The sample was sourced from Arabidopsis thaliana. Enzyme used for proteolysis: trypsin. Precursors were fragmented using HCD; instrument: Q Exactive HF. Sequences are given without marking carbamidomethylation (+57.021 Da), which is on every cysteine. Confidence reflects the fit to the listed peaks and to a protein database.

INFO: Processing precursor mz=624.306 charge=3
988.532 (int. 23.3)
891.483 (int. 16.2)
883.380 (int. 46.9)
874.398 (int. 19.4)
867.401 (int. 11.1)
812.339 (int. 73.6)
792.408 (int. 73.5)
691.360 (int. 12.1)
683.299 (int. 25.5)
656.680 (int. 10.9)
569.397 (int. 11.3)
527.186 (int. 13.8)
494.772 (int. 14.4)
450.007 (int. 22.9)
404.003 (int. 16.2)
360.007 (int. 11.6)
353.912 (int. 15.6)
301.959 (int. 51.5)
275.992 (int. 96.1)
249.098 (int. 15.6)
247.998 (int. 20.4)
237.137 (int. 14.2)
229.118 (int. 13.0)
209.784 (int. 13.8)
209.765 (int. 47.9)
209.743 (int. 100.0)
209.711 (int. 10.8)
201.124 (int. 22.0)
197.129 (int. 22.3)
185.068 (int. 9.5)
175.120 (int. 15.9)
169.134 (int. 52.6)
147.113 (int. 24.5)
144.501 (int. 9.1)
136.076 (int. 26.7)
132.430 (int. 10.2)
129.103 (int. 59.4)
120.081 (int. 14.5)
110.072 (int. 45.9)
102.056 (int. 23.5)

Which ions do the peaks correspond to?
* 147.113 = y1 +K
* 691.360 = y6
* 792.408 = y7 +T
* 891.483 = y8 +V
* 988.532 = y9 +P
* 494.772 = y9^2+
* 237.137 = b2 +HV
* 683.299 = b6
* 812.339 = b7 +E
* 883.380 = b8 +A
* 129.103 = y1-18
* 102.056 = Imm-E
* 110.072 = Imm-H

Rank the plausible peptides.
#1 HVTSEEEAPVTSETNLK (prob. 99%)

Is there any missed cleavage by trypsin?
Zero.

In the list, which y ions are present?
y1, y6, y7, y8 and y9.

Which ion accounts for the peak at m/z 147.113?
Ion: y1. m/z: 147.113. Corresponds to the last residue (K), charge 1+.

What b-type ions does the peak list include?
b2, b6, b7 and b8.